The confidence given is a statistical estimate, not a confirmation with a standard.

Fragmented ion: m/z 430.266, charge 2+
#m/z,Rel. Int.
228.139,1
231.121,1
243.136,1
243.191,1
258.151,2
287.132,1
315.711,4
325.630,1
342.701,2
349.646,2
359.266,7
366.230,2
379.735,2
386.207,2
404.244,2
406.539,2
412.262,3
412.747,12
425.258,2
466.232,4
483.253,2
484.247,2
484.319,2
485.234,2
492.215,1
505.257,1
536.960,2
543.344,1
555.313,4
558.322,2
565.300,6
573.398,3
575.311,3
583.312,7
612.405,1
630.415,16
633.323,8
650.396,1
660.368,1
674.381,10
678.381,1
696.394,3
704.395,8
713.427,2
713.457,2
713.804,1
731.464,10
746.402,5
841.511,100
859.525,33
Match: QTGK(+86.04)VLK
Confidence in the match: high, 90%
Modifications: hydroxyisobutyrylation on K4 | Theoretical neutral mass: 858.5175 Da | Share of listed intensity explained: 32% | Backbone bonds with an ion: 5 of 6 | Source protein: Arginine--tRNA ligase, cytoplasmic (Rars1, Q9D0I9) | Position in protein: 623-629 | Measured neutral mass: 858.517 Da | Order not shown by the fragments: V5-L6
Peak identities: 287.132 b3+; 315.711 y5++; 359.266 y3+; 366.230 y6++; 483.253 b4-H2O+; 484.247 b4-NH3+; 573.398 y4+; 583.312 b5-NH3+; 630.415 y5+; 696.394 b6-NH3+; 713.427 b6+; 713.457 y6-H2O+; 731.464 y6+; 859.525 prec+

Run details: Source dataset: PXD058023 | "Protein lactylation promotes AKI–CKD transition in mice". Taxon: Mus musculus. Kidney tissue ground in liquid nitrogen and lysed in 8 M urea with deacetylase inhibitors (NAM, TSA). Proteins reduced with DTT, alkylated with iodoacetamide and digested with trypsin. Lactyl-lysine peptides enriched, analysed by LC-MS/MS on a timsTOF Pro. The sample: material: kidney. Proteolysis: trypsin. Data acquired on timsTOF Pro. Charge deconvolution was applied to those fragments whose charge was readable.